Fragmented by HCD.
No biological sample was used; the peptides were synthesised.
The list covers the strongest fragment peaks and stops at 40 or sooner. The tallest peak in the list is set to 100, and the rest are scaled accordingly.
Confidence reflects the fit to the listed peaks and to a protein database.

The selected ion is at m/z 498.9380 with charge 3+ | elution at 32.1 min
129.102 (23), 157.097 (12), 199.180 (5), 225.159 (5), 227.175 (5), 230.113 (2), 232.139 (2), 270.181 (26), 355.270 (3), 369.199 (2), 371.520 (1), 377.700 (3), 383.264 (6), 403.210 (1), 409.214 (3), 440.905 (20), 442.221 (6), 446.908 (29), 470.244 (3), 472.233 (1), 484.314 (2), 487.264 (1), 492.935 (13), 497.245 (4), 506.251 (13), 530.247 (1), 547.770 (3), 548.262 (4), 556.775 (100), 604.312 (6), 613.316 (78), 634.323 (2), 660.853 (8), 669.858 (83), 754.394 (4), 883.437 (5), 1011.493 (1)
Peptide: GVLLTQEGNLTHGR
Estimated confidence: high, 99%
Calculated monoisotopic mass: 1493.7950 Da; Precursor error: -1.9 ppm; Explained intensity: 93%; Cleavages seen: 10 of 13; Stretches of unproven order: G1-V2, G8-L10
Marked peaks: 232.139 [y2] | 369.199 [y3] | 470.244 [y4] | 754.394 [y7] | 377.700 [y7++] | 883.437 [y8] | 442.221 [y8++] | 1011.493 [y9] | 506.251 [y9++] | 556.775 [y10++] | 613.316 [y11++] | 409.214 [y11+++] | 669.858 [y12++] | 446.908 [y12+++] | 157.097 [b2] | 270.181 [b3] | 383.264 [b4] | 484.314 [b5] | 660.853 [b13++] | 497.245 [y9-H2O++] | 547.770 [y10-H2O++] | 548.262 [y10-NH3++] | 604.312 [y11-H2O++] | 129.102 [a2] | 355.270 [a4] | 492.935 [p-H2O+++] | 199.180 [int(LL-CO)] | 227.175 [int(LL)] | 230.113 [int(TQ)]